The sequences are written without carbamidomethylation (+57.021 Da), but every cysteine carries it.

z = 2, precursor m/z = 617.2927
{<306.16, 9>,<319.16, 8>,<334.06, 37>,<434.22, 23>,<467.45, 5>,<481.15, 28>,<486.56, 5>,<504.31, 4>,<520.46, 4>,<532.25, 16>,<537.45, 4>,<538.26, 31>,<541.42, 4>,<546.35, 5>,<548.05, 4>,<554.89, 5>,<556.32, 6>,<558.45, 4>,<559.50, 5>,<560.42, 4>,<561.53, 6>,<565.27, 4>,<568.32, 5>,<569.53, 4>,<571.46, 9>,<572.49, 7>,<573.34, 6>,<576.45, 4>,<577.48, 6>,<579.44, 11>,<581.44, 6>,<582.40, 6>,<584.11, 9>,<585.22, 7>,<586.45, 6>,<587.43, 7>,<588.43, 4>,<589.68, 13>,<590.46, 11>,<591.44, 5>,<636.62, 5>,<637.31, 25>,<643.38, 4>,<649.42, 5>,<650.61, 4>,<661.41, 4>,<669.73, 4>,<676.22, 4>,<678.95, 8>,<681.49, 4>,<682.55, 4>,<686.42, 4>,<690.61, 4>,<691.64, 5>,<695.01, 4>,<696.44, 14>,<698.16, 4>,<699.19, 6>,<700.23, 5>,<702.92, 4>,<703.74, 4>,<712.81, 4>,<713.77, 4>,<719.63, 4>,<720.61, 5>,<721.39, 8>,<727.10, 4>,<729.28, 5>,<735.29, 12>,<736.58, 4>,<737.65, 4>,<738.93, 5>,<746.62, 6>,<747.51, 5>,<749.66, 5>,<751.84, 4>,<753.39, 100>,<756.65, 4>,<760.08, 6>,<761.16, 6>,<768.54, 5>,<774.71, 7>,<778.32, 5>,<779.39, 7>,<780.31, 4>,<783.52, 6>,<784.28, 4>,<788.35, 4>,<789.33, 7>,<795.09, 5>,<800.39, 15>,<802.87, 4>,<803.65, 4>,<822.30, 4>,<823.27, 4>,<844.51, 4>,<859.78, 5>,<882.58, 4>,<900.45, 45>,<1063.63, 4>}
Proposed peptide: (fo)-AAYFGVYDTAK
Estimated confidence: good
Other contenders: nothing close
Modified residues: formylation on the N-terminus
Elemental formula: C58H80N12O18
Calculated mass: 1232.5714 Da
Mass error: -0.4 ppm
Observed mass: 1232.571 Da
Residues whose order the peaks leave open: A1-A2, T9-K11
Marked peaks: [(306.16, "a3"), (319.16, "y3"), (334.06, "b3"), (434.22, "y4"), (481.15, "b4"), (532.25, "y9++"), (538.26, "b5"), (637.31, "b6"), (696.44, "y6"), (735.29, "y7-H2O"), (753.39, "y7"), (800.39, "b7"), (900.45, "y8")]

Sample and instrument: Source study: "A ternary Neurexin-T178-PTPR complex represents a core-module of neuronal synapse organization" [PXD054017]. Species in the dataset: Mus musculus and Rattus norvegicus. Sample details: material: brain membrane fraction; treatment: affinity purification with anti-NXPH1; method: Orbitrap Elite, CID top10. Protein cleavage by trypsin. Acquired with CID fragmentation. Fragment m/z values are accurate only to about 0.5.